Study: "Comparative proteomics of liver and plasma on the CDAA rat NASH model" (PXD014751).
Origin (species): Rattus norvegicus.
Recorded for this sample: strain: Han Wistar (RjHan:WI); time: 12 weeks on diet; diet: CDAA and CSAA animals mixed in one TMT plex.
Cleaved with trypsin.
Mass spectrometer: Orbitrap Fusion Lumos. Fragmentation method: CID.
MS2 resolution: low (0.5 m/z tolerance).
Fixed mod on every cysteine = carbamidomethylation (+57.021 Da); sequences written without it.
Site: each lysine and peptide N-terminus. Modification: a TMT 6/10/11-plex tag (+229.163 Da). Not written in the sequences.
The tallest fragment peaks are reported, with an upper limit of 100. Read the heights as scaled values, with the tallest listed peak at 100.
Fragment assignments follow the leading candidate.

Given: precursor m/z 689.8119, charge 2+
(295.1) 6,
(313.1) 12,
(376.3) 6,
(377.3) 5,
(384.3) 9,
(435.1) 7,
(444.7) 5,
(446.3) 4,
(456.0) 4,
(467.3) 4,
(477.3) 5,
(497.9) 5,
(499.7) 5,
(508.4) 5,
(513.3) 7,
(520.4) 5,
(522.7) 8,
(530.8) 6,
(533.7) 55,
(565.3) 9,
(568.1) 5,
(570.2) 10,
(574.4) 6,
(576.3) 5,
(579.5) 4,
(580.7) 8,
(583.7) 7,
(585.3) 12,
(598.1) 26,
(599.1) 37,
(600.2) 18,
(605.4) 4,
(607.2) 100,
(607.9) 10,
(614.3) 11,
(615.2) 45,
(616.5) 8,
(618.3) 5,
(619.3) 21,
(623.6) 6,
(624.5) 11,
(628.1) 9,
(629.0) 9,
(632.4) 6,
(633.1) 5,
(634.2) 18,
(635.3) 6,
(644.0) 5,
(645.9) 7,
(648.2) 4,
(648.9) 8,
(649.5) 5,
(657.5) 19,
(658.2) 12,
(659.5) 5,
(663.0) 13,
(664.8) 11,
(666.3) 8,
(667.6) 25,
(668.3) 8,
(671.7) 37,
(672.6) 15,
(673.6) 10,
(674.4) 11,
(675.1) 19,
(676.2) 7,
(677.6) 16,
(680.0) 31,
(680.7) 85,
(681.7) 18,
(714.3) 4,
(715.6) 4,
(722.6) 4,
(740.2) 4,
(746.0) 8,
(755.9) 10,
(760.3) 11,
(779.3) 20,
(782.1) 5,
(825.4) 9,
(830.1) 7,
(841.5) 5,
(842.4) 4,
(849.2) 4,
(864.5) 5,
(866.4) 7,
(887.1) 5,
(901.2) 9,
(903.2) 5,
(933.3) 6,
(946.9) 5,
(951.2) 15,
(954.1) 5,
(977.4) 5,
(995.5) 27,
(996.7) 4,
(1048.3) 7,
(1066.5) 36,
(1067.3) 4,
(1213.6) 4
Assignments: y2-H2O+ = 295.1; y2+ = 313.1; y3+ = 384.3; y5+ = 600.2; b3+ = 619.3; precursor-H2O++ = 680.7; y6+ = 760.3; b4+ = 779.3; b5+ = 866.4; b6-H2O+ = 977.4; b6+ = 995.5; b7+ = 1066.5; b8+ = 1213.6
ID: EFLCSEAM[Oxidation]F (confident)
Theoretical neutral mass: 1377.6148 Da
Error: -4.0 ppm
Backbone bonds with an ion: 6 of 8
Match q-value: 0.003
Peptide ends: one end was not made by the enzyme
Residues whose order the peaks leave open: E1-L3